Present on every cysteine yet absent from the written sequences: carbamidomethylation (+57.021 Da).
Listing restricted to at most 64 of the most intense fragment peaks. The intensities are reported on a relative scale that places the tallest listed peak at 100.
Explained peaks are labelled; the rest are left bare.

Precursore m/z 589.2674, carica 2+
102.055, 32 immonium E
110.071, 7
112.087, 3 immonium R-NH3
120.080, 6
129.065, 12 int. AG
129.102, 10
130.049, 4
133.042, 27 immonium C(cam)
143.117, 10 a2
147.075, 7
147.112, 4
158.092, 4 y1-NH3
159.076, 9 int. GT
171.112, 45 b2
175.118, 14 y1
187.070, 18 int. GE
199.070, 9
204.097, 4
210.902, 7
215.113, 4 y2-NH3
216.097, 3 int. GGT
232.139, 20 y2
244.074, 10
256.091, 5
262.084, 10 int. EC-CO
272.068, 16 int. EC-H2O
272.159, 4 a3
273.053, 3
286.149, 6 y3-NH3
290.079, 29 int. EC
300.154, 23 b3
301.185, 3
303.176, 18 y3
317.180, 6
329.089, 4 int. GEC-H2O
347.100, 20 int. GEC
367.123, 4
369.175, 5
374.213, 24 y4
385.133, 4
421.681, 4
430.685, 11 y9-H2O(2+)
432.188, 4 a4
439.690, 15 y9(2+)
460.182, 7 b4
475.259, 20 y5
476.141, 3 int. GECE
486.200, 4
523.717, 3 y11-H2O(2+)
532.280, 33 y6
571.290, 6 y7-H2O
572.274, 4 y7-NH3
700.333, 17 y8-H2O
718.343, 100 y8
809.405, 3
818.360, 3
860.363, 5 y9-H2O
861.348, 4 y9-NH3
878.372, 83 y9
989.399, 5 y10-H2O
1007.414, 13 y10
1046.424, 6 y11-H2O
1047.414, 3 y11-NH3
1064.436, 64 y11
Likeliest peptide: LGECEGGTAAGR (confidence 0.99)
Modifications: only the fixed ones
Elemental formula: C45H76N16O19S
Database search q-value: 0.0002
Neutral mass: 1176.520 Da

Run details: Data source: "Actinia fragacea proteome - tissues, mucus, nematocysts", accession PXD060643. The sample comes from Actinia fragacea. Peptides were produced with trypsin as the protease. Instrument of acquisition: Q Exactive HF.